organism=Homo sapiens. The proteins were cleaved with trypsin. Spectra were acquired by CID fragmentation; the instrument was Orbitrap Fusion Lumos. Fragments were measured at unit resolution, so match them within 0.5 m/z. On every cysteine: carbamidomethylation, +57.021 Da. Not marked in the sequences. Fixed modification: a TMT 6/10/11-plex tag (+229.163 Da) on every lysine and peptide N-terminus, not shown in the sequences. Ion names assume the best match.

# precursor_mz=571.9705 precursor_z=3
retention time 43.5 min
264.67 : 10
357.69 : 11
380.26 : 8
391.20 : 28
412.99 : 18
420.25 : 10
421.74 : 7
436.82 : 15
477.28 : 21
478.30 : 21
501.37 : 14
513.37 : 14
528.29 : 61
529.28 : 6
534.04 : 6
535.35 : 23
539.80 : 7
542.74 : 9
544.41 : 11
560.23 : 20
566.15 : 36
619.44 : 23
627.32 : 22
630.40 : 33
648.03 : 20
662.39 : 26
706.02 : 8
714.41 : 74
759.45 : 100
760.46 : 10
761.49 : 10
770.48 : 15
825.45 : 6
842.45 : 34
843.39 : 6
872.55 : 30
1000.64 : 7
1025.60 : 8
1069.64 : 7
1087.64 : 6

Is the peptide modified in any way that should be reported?
Modifications to report: none.

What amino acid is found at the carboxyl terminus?
Arginine [R].

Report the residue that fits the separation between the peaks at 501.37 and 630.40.
Gap 129.03: glutamate (E), residue mass 129.04.

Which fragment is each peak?
y3+ at 391.20; y4+ at 528.29; y4++ at 264.67; y5+ at 627.32; y6+ at 714.41; y6++ at 357.69; y7+ at 842.45; y7++ at 421.74; y9++ at 542.74; b3+ at 501.37; b4+ at 630.40; b5+ at 759.45; b5++ at 380.26; b6+ at 872.55; b6++ at 436.82; b7+ at 1000.64; b8+ at 1087.64; b8++ at 544.41; b10++ at 662.39; b11++ at 706.02; b12++ at 770.48; y7-NH3+ at 825.45; y7-H2O++ at 412.99; y9-H2O++ at 534.04; b8-H2O+ at 1069.64; b8-H2O++ at 535.35; b12-H2O++ at 761.49; p-H2O+++ at 566.15; y4+ isotope at 529.28; b5+ isotope at 760.46; y7+ isotope at 843.39

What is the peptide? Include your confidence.
* ASLEELQSVHSER (0.99)

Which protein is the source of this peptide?
Histone deacetylase 7 (HDAC7, Q8WUI4), residues 572 to 584.

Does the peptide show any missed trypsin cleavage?
None were missed.

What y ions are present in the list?
y3, y4, y5, y6, y7 and y9.